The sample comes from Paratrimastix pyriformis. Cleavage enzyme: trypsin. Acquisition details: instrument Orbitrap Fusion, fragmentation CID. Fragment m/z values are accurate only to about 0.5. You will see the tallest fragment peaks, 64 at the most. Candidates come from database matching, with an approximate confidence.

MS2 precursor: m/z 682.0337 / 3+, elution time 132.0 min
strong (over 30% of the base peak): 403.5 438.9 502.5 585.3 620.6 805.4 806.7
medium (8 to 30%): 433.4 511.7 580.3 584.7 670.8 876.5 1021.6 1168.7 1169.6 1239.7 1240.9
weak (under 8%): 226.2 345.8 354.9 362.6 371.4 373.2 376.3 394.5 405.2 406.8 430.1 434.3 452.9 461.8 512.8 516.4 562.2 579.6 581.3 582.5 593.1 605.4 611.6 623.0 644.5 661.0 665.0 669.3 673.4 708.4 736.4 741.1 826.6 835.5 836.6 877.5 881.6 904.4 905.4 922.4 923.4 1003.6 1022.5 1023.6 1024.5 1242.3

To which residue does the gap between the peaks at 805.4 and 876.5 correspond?
The step is 71.1; alanine (A) has residue mass 71.0 and matches it.

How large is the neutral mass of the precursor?
2043.079 Da, i.e. (m/z − 1.00728) × 3.

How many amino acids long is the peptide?
The peptide is 14 residues long.

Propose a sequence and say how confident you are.
1. (tmt)-YDDLVSVFAPQM(ox)GK(tmt) 0.99

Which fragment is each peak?
y4^2+ (354.9), y1 (376.3), y5^2+ (403.5), y2 (433.4), y2 isotope (434.3), y6^2+ (438.9), b7-H2O^2+ (502.5), b7^2+ (511.7), y3 (580.3), y3 isotope (581.3), b8^2+ (585.3), b9^2+ (620.6), y4 (708.4), b4 (736.4), y5 (805.4), b5 (835.5), b5 isotope (836.6), y6 (876.5), y6 isotope (877.5), b6-H2O (904.4), b6-H2O isotope (905.4), b6 (922.4), b6 isotope (923.4), b7 (1021.6), b7 isotope (1022.5), y7 (1023.6), y7 isotope (1024.5), b8 (1168.7), b9 (1239.7)

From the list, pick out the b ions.
b4, b5, b6, b7, b8 and b9.